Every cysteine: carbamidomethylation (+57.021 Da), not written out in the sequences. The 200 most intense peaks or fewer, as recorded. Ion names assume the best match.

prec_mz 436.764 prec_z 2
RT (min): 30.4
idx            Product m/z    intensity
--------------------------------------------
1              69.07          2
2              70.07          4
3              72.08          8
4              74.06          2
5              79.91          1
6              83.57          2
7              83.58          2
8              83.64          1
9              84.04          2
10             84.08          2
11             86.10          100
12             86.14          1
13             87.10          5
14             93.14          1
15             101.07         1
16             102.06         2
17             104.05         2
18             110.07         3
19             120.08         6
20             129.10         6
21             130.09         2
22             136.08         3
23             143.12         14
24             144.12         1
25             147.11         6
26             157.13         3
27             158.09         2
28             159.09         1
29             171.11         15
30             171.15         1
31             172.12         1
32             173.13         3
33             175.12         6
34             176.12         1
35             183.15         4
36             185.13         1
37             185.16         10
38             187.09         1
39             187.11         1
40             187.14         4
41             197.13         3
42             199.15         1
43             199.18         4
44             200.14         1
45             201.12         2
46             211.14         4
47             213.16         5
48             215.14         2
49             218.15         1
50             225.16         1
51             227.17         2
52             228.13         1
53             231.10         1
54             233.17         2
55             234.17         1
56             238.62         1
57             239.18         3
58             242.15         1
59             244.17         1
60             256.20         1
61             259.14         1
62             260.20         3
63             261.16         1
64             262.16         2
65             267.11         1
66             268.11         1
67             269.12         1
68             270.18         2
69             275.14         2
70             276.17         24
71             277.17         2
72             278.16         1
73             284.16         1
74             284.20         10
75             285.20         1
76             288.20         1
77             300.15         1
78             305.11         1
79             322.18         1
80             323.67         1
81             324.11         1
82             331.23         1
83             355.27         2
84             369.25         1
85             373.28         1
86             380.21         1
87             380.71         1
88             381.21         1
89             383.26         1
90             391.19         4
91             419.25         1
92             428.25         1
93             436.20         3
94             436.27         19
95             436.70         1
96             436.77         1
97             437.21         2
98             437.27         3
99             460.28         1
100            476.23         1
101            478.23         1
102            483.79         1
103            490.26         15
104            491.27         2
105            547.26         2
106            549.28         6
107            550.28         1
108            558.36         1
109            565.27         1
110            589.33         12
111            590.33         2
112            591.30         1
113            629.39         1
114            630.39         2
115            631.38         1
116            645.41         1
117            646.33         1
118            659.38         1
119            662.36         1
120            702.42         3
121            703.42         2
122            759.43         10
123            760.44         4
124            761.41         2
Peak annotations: 175.12 y1 +R, 276.17 y2 +T, 391.19 y3 +D, 490.26 y4 +V, 589.33 y5 +V, 702.42 y6 +L, 759.43 y7 +G, 171.11 b2 +IG, 284.20 b3 +L, 383.26 b4 +V, 158.09 y1-NH3, 259.14 y2-NH3, 143.12 a2, 256.20 a3, 355.27 a4, 428.25 precursor-NH3^2, 436.77 precursor^2, 171.15 internal VV-CO, 185.16 internal LV-CO, 199.15 internal VV, 213.16 internal LV, 270.18 internal GLV, 369.25 internal GLVV, 72.08 imm. V, 74.06 imm. T, 86.10 imm. L/I, 87.10 imm. L/I isotope, 144.12 a2 isotope, 172.12 b2 isotope, 176.12 y1 isotope, 277.17 y2 isotope, 285.20 b3 isotope, 491.27 y4 isotope, 590.33 y5 isotope, 703.42 y6 isotope, 760.44 y7 isotope
Candidate peptides:
  IGLVVDTR, 0.99
Mods: none | Chemical formula: C38H69N11O12 | Calculated monoisotopic mass: 871.5127 Da | Bonds covered: 7 of 7 | From protein: beta-glucosidase (PSYICH_LOCUS8469, A0A9P0GAK0) | Organism: Psylliodes chrysocephalus | Measured neutral mass: 871.513 Da | Order not fixed by the main ion series: none

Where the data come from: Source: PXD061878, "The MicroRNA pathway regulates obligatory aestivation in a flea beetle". Source organism: Psylliodes chrysocephalus. Sample conditions: material: whole body, adult females (pool of 4). Proteolysis was carried out with trypsin. The measurements used Q Exactive as the mass spectrometer and HCD for fragmentation.